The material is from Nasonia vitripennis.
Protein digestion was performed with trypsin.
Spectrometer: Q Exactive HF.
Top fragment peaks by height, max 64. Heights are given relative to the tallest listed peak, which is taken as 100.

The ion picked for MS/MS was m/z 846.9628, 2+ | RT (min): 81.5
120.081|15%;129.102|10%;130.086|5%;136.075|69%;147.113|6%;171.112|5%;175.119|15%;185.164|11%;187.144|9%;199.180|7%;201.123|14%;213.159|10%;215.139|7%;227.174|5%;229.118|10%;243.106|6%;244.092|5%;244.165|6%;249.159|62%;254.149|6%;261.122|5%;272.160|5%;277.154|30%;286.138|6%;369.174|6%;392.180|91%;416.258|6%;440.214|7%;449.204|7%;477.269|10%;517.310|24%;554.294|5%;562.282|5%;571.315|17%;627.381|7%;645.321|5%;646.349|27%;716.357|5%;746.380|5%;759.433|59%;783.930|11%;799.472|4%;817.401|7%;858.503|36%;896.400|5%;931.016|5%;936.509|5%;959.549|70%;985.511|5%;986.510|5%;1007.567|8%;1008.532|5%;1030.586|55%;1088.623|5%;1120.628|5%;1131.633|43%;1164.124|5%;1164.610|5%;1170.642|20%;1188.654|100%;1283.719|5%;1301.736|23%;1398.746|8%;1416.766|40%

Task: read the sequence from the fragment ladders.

The precursor, m/z 846.9628 with charge state 2+, has neutral mass 1691.911 Da.

y series, C-terminal residue first, counted from water plus a proton (19.018):
y1 175.119: +156.101 = R
y3 416.258: +241.139 = a mass that would fit L/I + Q
y4 517.310: +101.052 = T
y5 646.349: +129.039 = E
y6 759.433: +113.084 = L/I
y7 858.503: +99.070 = V
y8 959.549: +101.046 = T
y9 1030.586: +71.037 = A
y10 1131.633: +101.047 = T
y11 1188.654: +57.021 = G
y12 1301.736: +113.082 = L/I
y13 1416.766: +115.030 = D
What is left from the last y ion to MH+: 276.15 = a mass that would fit L/I + Y

The b-ion series, read from the N-terminus, with a start of 1.007 (one proton):
b2 277.154: +276.147 = a mass that would fit L/I + Y
b3 392.180: +115.026 = D
b5 562.282: +170.102 = a mass that would fit A + V, or G + L/I

From these steps alone: <276.147>DLGTATVLET<241.139>R. L = Leu or Ile.

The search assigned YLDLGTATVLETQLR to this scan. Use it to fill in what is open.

276.147 Da is YL, whose residues add up to 276.147.
241.139 Da is QL, whose residues add up to 241.143.
Calculated mass 1691.909 Da; observed 1691.911 Da.

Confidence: very high, 99%
Peaks accounted for:
1188.654	y11
392.180	b3
959.549	y8
136.075	Y immonium
249.159	a2
759.433	y6
1030.586	y9
1131.633	y10
1416.766	y13
858.503	y7
277.154	b2
646.349	y5
517.310	y4
1301.736	y12
1170.642	y11-H2O
175.119	y1
201.123	internal TV
185.164	internal VL-CO
229.118	internal LD
213.159	internal VL
1398.746	y13-H2O
817.401	b8-H2O
416.258	y3
286.138	internal DLG
254.149	internal LGT-H2O
645.321	b6-H2O
562.282	b5
272.160	internal LGT
1283.719	y12-H2O
171.112	internal LG
716.357	b7-H2O